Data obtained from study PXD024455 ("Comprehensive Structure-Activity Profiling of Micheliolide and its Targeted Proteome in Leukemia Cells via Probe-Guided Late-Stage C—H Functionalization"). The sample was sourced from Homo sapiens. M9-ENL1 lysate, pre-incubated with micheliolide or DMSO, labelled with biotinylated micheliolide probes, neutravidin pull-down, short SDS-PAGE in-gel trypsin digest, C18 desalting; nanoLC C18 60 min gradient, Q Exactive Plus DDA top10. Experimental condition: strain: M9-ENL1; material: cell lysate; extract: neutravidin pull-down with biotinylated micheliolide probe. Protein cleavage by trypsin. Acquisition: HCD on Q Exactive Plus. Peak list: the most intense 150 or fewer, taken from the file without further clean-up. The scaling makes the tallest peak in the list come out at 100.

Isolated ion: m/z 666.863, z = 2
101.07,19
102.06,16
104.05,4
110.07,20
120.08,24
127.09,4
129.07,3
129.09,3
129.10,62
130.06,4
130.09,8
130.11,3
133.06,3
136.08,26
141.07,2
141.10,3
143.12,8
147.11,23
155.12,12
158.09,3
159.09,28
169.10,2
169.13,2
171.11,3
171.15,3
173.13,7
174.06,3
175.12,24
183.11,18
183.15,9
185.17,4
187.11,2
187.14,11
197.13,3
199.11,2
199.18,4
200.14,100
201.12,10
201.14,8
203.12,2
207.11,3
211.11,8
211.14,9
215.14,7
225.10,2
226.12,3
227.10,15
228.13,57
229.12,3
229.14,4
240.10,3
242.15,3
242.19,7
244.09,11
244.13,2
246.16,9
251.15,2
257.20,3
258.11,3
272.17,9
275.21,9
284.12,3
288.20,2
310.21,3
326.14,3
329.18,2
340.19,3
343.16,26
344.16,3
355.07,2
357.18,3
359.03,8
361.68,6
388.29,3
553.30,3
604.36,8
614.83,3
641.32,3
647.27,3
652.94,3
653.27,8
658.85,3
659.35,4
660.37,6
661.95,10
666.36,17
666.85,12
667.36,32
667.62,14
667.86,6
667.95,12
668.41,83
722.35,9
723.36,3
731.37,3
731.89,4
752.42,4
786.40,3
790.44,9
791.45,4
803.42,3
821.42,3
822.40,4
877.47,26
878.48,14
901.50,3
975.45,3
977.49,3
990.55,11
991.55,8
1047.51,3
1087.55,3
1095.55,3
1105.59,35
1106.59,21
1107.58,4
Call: NLDLSWSELKK, 99%
Theoretical neutral mass: 1331.7085 Da
Intensity explained: 42%
Bond coverage: 8 of 10
Protein match: Nuclear pore complex protein Nup160 (NUP160, Q12769)
Location: 486-496
Protein's organism: Homo sapiens
Order taken from the database: N1-L2, S7-E8
Fragment assignments: y1 +K = 147.11 | y2 +K = 275.21 | y3 +L = 388.29 | y5 +SE = 604.36 | y6 +W = 790.44 | y7 +S = 877.47 | y8 +L = 990.55 | y9 +D = 1105.59 | y9^2+ = 553.30 | b2 +NL = 228.13 | b3 +D = 343.16 | y1-18 = 129.10 | y1-17 = 130.09 | y2-18 = 257.20 | b2-17 = 211.11 | b3-17 = 326.14 | a2 = 200.14 | immonium E = 102.06 | immonium W = 159.09 | y1-18 13C = 130.11 | a2 13C = 201.14 | b2 13C = 229.14 | b3 13C = 344.16 | y8 13C = 991.55 | y9 13C = 1106.59